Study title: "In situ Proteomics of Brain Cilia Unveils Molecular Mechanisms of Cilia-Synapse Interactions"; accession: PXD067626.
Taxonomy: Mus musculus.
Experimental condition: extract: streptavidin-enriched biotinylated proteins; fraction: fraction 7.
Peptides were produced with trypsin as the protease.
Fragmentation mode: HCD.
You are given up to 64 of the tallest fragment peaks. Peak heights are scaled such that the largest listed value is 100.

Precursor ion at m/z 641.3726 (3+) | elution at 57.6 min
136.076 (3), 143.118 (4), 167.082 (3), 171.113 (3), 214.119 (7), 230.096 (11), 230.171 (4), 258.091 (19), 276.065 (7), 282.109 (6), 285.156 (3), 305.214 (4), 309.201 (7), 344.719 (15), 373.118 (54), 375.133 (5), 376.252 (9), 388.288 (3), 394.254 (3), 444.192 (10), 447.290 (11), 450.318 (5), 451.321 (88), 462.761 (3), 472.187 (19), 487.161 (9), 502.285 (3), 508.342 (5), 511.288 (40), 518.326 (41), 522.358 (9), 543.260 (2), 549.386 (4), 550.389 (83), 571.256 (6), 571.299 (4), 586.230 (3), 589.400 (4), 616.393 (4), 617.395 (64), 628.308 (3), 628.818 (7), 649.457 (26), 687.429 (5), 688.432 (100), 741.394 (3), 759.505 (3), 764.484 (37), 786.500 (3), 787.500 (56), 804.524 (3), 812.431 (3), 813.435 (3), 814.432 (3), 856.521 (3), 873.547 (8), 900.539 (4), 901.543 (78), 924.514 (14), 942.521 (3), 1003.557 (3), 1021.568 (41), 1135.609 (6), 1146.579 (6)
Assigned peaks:
451.321,y1
550.389,y2
649.457,y3
764.484,y4
924.514,y5
462.761,y5^2+
1021.568,y6
511.288,y6^2+
1135.609,y7
376.252,b1
447.290,b2
518.326,b3
617.395,b4
688.432,b5
787.500,b6
901.543,b7
1003.557,y6-H2O
502.285,y6-H2O^2+
589.400,a4
759.505,a6
873.547,a7
143.118,internal AV-CO
171.113,internal AV
214.119,internal VN
230.096,internal PC[+57.0215]-CO
258.091,internal PC[+57.0215]
276.065,internal C[+57.0215]D
285.156,internal AVN
373.118,internal PC[+57.0215]D
375.133,internal C[+57.0215]DV
472.187,internal PC[+57.0215]DV
487.161,internal NPC[+57.0215]D
571.256,internal PC[+57.0215]DVV
305.214,cleaved tag
What it could be:
1) [+304.2071]-AAAVAVNPC[+57.0215]DVVK[+304.2071]	secure
Mods: a TMTpro tag on the N-terminus, carbamidomethylation on C9 and a TMTpro tag on K13; Formula: C72[13C]14H146N18[15N]4O24S; Monoisotopic mass: 1921.0952 Da; Backbone bonds with an ion: 12 of 12; Source protein: Mitochondrial glutamate carrier 1 (Slc25a22, Q9D6M3); Neutral mass: 1921.096 Da; Termini: one end was not made by the enzyme